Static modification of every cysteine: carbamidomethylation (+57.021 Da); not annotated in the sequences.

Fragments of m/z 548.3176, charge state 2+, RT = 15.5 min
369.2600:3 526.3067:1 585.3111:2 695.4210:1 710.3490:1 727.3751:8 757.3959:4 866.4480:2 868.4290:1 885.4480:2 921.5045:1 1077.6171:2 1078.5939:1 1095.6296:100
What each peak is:
727.3751  y7
369.2600  b3 +VIR
695.4210  b7
921.5045  b9 +PE
710.3490  y7-NH3
866.4480  y8-NH3
1095.6296  parent
Interpretation: VIRPATGPER (90%)
Mods: none
Molecular formula: C47H82N16O14
Calculated monoisotopic mass: 1094.6196 Da
Intensity explained: 89%
Taxon: Caulobacter vibrioides
Measured neutral mass: 1094.621 Da

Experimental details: The material is from Caulobacter vibrioides NA1000. Sample details: strain: NA1000; material: whole cells. The enzyme used for digestion was trypsin. Mass spectrometer: timsTOF Pro.